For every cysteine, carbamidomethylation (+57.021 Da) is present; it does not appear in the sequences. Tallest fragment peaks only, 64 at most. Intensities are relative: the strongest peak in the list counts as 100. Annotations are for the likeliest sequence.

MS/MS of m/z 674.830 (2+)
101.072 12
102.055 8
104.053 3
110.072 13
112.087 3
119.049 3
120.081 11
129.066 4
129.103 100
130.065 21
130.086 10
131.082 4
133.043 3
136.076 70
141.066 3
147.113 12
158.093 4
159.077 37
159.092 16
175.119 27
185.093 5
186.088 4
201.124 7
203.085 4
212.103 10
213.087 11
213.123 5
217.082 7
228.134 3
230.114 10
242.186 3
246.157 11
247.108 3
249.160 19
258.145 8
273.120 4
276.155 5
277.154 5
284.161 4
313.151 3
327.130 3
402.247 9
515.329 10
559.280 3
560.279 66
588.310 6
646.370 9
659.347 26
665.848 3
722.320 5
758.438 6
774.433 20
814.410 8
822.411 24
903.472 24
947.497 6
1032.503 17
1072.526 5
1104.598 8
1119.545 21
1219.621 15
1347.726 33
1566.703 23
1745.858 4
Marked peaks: 175.119 = y1+ | 402.247 = y3+ | 515.329 = y4+ | 646.370 = y5+ | 774.433 = y6+ | 903.472 = y7+ | 1032.503 = y8+ | 1119.545 = y9+ | 560.279 = y9++ | 159.077 = b2+ | 230.114 = b3+ | 158.093 = y1-NH3+ | 141.066 = b2-H2O+ | 212.103 = b3-H2O+ | 131.082 = a2+ | 101.072 = imm(Q) | 102.055 = imm(E) | 104.053 = imm(M) | 112.087 = imm(R-NH3)
Sequences that fit: {"TGASEEQMLNLR": 0.99}
Calculated monoisotopic mass: 1347.6453 Da
Intensity explained: 35%
Bonds covered: 9 of 11
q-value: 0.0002
From protein: Kinesin, putative (Tb06.26G9.930, Q587A5)
Position in protein: 444-455
Residues whose order the peaks leave open: T1-G2, N10-L11

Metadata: Organism(s): Trypanosoma brucei. Experimental condition: material: cells; time: bloodstream form. Enzyme used for proteolysis: trypsin. Acquisition was done on Q Exactive. These are deconvoluted peaks, so an ion of higher charge, the precursor included, can appear at its 1+ m/z.